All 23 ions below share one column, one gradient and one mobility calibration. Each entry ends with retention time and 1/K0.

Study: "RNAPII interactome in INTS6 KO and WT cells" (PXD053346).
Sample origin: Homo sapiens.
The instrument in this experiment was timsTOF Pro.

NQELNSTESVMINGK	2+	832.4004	19.7	1.040
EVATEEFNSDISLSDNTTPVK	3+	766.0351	27.7	0.956
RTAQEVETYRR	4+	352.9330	7.1	0.690
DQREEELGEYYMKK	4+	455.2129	17.9	0.739
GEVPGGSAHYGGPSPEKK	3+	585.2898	9.5	0.848
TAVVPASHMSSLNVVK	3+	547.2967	20.4	0.849
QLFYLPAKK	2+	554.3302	22.1	0.884
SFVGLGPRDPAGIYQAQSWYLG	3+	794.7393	40.1	0.918
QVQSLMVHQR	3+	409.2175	12.2	0.717
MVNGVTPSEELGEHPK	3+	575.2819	16.2	0.837
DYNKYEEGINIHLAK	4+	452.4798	21.6	0.773
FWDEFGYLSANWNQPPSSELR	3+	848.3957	41.9	0.938
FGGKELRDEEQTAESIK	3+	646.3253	17.5	0.862
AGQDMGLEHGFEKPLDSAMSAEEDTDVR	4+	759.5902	27.8	0.988
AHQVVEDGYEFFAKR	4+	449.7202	22.9	0.767
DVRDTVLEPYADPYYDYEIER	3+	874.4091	33.1	0.959
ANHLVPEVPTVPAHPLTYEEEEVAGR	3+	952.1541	27.9	1.027
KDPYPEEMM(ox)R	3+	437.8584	11.8	0.732
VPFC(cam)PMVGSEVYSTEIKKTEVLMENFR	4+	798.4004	41.4	0.976
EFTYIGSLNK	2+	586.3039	24.9	0.862
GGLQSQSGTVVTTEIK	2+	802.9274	19.2	1.036
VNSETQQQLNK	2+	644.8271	7.3	0.889
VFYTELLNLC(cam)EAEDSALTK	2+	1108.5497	41.8	1.242